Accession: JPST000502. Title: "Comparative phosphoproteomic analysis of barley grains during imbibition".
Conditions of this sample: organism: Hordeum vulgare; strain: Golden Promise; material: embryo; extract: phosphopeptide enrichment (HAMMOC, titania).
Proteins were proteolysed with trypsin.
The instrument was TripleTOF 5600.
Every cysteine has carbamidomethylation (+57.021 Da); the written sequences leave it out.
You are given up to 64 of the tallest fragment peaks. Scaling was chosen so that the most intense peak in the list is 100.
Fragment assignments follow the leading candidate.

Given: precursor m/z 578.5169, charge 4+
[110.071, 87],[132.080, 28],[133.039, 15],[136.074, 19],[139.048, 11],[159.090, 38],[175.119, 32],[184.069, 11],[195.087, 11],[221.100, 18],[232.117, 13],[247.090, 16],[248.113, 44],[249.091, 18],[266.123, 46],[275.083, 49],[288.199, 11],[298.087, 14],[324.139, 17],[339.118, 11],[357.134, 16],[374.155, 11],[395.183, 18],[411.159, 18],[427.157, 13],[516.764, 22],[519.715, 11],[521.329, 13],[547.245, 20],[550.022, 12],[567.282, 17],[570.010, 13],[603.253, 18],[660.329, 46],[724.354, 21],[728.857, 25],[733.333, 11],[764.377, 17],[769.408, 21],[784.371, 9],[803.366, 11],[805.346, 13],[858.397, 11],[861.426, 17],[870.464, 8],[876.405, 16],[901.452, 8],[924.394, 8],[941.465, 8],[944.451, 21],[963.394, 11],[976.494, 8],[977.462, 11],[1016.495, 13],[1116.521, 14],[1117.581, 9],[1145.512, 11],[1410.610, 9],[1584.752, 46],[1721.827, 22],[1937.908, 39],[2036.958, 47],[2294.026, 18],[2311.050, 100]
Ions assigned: 175.119: y1 +R, 516.764: y8^2+, 567.282: y9^2+ +T, 660.329: y10^2+ +W, 728.857: y11^2+ +H, 764.377: y12^2+ +A, 1584.752: y13 +G, 1721.827: y14 +H, 861.426: y14^2+, 1937.908: y16 +SE, 2036.958: y17 +V, 275.083: b2 +NC, 374.155: b3 +V, 944.451: y7-NH3, 784.371: y13-NH3^2+, 247.090: a2, 2311.050: precursor, 195.087: int HG, 395.183: int AHW, 110.071: Imm-H, 136.074: Imm-Y, 159.090: Imm-W
Call: NCVSEHGAHWTAGYCHLRR (prob. 99%)
Formula: C97H143N35O28S2
Intensity explained: 53%
Cleavages seen: 10 of 18
Order not shown by the fragments: N1-C2, S4-E5, A12-R18